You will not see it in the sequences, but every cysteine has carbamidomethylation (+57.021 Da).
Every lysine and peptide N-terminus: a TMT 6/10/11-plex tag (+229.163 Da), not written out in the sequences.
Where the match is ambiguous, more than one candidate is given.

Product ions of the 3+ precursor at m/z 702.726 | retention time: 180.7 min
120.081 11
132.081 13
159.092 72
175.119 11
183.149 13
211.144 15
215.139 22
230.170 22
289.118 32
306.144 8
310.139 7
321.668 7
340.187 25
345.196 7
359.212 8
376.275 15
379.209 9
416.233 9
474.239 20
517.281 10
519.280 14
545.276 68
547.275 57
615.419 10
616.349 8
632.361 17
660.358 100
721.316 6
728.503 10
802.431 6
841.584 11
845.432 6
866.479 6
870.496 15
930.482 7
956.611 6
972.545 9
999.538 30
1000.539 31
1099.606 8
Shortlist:
#1 DEAPPPDAQDLITLLLR | secure
Calculated monoisotopic mass: 2105.1571 Da | Share of listed intensity explained: 24% | Cleavages seen: 8 of 16 | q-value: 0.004 | Protein: Microtubule-associated serine/threonine-protein kinase 4 (MAST4, O15021) | Residues: 806-822 | Protein's organism: Homo sapiens | Measured neutral mass: 2105.156 Da | Order taken from the database: P4-Q9, T13-L16
Marked peaks: y1 175.119; y5 615.419; y6 728.503; y7 841.584; y8 956.611; b1 345.196; b2 474.239; b3 545.276; a3 517.281; internal PPD 310.139; intact tag 230.170

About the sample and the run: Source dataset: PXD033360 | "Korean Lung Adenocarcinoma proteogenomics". The biological material was derived from Homo sapiens. Experimental condition: material: lung tissue; clinical group: never-smoker lung adenocarcinoma without EGFR or ALK alteration; extract: tryptic peptides, high-pH reversed-phase fraction, global proteome; fraction: 15. The proteins were cleaved with trypsin. Instrument: Q Exactive (fragmentation by HCD).